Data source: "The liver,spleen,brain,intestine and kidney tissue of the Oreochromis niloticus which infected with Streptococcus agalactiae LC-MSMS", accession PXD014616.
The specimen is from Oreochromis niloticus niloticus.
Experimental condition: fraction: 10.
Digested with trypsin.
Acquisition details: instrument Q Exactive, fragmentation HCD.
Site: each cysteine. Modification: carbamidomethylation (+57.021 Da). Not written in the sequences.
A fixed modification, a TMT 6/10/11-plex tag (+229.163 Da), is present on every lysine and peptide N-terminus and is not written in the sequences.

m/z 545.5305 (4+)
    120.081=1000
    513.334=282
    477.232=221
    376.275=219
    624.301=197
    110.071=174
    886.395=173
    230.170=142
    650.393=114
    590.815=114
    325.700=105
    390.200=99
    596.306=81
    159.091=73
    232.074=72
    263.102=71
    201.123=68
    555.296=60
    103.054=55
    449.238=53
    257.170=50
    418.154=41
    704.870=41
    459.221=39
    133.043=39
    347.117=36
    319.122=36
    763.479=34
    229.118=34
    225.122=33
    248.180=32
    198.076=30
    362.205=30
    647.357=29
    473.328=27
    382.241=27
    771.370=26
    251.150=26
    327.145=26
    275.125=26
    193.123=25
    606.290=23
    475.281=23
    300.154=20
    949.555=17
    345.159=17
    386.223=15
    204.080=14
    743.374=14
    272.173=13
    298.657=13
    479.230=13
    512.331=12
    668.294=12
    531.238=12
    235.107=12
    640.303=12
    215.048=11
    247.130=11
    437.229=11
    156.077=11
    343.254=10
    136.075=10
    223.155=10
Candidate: CSFFDIACWLHHK (0.99)
Modifications: only the fixed ones
Chemical formula: C95[13C]8H149N23[15N]2O23S2
Precursor error: +0.9 ppm
Matched intensity: 92%
Backbone bonds with an ion: 12 of 12
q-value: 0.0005
Measured neutral mass: 2178.093 Da
Cleavage: one end was not made by the enzyme
Stretches of unproven order: none
Fragment assignments:
  110.071 immonium H
  120.081 immonium F
  133.043 immonium C(cam)
  159.091 immonium W
  201.123 internal DI-CO
  204.080 internal AC-CO
  223.155 internal LH-CO
  229.118 internal DI
  230.170 intact tag
  232.074 internal AC
  235.107 internal SF
  247.130 internal HH-CO
  251.150 internal LH
  257.170 y2++
  263.102 internal FD
  275.125 internal HH
  300.154 internal DIA
  319.122 internal CW-CO
  325.700 y3++
  345.159 internal IAC
  347.117 internal CW
  362.205 a1
  376.275 y1
  382.241 y4++
  390.200 b1
  418.154 internal ACW
  437.229 internal WLH
  449.238 a2
  459.221 b2-H2O
  475.281 y5++
  477.232 b2
  513.334 y2
  531.238 internal IACW
  555.296 y6++
  590.815 y7++
  596.306 a3
  606.290 b3-H2O
  624.301 b3
  647.357 y8++
  650.393 y3
  704.870 y9++
  743.374 a4
  763.479 y4
  771.370 b4
  886.395 b5
  949.555 y5